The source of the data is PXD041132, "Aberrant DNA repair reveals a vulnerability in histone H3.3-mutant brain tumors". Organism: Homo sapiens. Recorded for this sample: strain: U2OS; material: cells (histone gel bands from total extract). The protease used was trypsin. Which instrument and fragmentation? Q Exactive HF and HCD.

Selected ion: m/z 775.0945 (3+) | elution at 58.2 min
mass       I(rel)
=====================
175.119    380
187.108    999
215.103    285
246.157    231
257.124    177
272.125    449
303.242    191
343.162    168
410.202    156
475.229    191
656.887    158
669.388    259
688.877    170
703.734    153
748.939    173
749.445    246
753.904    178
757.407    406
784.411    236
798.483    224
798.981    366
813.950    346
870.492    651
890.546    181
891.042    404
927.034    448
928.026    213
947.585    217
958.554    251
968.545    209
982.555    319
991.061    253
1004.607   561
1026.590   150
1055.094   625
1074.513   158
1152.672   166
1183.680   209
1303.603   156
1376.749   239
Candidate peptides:
1. DVGAQILLHSHK(prop)K(prop)DILMHR, 0.90
Modified residues: propionylation on K12 and propionylation on K13
Theoretical neutral mass: 2322.2631 Da
Precursor error: -0.6 ppm
Backbone bonds with an ion: 12 of 18
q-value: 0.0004
Protein's organism: Homo sapiens
Observed mass: 2322.262 Da
Matched peaks:
- y1, 175.119
- a2, 187.108
- b2, 215.103
- int(GAQ), 257.124
- b3, 272.125
- b4, 343.162
- y5, 669.388
- y10^2, 688.877
- y17^3, 703.734
- y11^2, 757.407
- y6, 784.411
- y12^2, 813.950
- y13^2, 870.492
- y14^2, 927.034
- y7, 968.545
- y15-17^2, 982.555
- y15^2, 991.061
- y16^2, 1026.590
- y17^2, 1055.094
- y10, 1376.749